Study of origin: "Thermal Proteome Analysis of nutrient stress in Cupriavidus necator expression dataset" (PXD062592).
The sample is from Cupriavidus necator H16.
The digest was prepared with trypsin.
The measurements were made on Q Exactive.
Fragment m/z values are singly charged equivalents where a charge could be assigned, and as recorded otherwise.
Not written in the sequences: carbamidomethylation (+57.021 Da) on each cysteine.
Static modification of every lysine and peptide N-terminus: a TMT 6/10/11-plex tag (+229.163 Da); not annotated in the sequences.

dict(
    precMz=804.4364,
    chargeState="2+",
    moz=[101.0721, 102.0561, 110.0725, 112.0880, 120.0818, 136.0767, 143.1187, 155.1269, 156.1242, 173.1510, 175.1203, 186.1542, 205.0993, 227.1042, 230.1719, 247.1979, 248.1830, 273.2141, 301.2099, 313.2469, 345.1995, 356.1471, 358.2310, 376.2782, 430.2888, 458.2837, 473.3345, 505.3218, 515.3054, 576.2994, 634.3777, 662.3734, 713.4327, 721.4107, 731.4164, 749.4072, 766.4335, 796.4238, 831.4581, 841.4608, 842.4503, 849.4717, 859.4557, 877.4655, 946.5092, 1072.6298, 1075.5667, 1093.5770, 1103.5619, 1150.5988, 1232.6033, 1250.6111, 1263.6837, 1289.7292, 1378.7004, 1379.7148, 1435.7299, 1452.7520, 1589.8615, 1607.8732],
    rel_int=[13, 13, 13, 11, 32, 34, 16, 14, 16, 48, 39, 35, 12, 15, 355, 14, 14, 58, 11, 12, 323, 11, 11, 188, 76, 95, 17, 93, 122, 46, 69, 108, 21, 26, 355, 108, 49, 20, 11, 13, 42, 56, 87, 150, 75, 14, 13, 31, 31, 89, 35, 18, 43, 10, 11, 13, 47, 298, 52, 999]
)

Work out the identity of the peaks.
y(1) at 376.2782; y(2) at 505.3218; y(4) at 731.4164; y(6) at 946.5092; y(7) at 1093.5770; y(8) at 1150.5988; y(9) at 1263.6837; b(1) at 345.1995; b(2) at 458.2837; b(3) at 515.3054; b(4) at 662.3734; b(5) at 749.4072; b(6) at 877.4655; b(8) at 1103.5619; b(9) at 1232.6033; y(5)-H2O at 841.4608; y(5)-NH3 at 842.4503; y(7)-H2O at 1075.5667; a(2) at 430.2888; a(4) at 634.3777; a(5) at 721.4107; a(6) at 849.4717; precursor at 1607.8732; int. GF at 205.0993; int. PE at 227.1042; int. PEE at 356.1471; imm(Q) at 101.0721; imm(E) at 102.0561; imm(F) at 120.0818; cleaved tag at 230.1719

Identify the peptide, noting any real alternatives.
{"DIGFSQPEEK": 0.99}

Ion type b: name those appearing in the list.
b1, b2, b3, b4, b5, b6, b8 and b9.

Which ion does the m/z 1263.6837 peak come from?
Peak m/z 1263.6837 -> y(9): the last 9 residues (IGFSQPEEK), charge 1+.